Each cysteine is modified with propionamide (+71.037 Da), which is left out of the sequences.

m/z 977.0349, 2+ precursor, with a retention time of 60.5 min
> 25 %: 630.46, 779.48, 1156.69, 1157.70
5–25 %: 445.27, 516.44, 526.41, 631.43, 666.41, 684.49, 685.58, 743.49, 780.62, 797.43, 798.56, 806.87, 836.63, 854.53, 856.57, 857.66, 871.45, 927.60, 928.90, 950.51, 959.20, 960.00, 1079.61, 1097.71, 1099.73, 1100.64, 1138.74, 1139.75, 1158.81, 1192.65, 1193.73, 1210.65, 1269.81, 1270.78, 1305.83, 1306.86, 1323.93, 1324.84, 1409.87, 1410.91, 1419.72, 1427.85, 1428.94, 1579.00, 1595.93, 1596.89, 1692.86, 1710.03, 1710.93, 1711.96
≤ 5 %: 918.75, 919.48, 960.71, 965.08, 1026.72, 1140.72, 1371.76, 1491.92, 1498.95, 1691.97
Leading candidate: VLELAGTIGDGALINASNPK (prob. 0.99)
Monoisotopic mass: 1952.0579 Da; Error: -1.3 ppm; Explained intensity: 79%; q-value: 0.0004; Precursor neutral mass: 1952.055 Da
Annotation: y4 (445.27) | y5 (516.44) | y6 (630.46) | y7 (743.49) | y8 (856.57) | y9 (927.60) | y11 (1099.73) | y12 (1156.69) | y13 (1269.81) | y15 (1427.85) | y16 (1498.95) | b5 (526.41) | b7 (684.49) | b9 (854.53) | b11 (1026.72) | b12 (1097.71) | b13 (1210.65) | b14 (1323.93) | b17 (1595.93) | b18 (1710.03) | y12-18 (1138.74) | b7-18 (666.41) | b8-18 (779.48) | b9-18 (836.63) | b12-18 (1079.61) | b14-18 (1305.83) | b16-17 (1491.92) | b17-17 (1579.00) | b18-18 (1691.97) | b8 or y17-18^2 (797.43) | y6 13C (631.43) | b8-18 13C (780.62) | y8 13C (857.66) | y11 13C (1100.64) | y12 13C (1157.70) | y13 13C (1270.78) | b14-18 13C (1306.86) | b14 13C (1324.84) | y15 13C (1428.94) | b17 13C (1596.89) | b18 13C (1710.93)

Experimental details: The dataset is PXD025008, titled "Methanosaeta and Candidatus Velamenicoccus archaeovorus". Differential ultracentrifugation (10 000 S and 100 S), protein extraction, SDS-PAGE with 10 slices per lane, in-gel trypsin digestion, C18 ZipTip cleanup, Easy-nLC II nano-HPLC with LTQ Orbitrap Velos MS/MS. Conditions of this sample: run type: fraction series; organism: Methanosaeta and Candidatus Velamenicoccus archaeovorus (enrichment culture); material: cells; medium: methanogenic medium with limonene as carbon source; fraction: gel slice 01. The peptides come from proteins digested with trypsin. Spectra were acquired by CID fragmentation; the instrument was LTQ Orbitrap Velos. Low-resolution MS/MS; allow 0.5 m/z on fragment masses.